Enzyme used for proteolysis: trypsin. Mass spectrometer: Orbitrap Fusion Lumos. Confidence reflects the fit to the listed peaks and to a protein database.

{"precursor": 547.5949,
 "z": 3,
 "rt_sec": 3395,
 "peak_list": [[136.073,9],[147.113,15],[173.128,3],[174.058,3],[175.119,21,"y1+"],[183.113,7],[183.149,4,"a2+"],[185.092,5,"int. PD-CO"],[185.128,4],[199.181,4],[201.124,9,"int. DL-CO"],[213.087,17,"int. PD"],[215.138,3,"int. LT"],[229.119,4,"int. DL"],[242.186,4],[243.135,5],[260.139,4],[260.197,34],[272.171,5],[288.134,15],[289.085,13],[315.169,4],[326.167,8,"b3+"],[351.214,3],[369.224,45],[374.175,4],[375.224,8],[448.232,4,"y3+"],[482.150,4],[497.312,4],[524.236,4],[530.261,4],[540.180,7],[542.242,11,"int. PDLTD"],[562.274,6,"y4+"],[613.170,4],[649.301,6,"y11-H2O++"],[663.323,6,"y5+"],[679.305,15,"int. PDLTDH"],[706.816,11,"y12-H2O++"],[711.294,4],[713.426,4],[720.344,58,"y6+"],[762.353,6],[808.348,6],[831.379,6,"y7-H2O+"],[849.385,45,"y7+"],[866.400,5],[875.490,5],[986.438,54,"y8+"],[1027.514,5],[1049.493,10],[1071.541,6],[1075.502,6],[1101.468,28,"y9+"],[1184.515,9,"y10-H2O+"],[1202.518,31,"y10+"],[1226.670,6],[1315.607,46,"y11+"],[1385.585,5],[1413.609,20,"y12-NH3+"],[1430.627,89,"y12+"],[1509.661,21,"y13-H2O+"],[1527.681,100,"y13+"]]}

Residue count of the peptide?
Residue count: 14.

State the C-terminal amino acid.
R = arginine.

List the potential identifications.
LPDLTDHEGTNC(+57.02)IR [almost certain, 99%]

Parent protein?
Uncharacterized protein (g.23918, A0A1B6GJA3, Cuerna arida), residues 105 to 118.

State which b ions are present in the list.
b3.

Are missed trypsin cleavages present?
Missed sites: 0.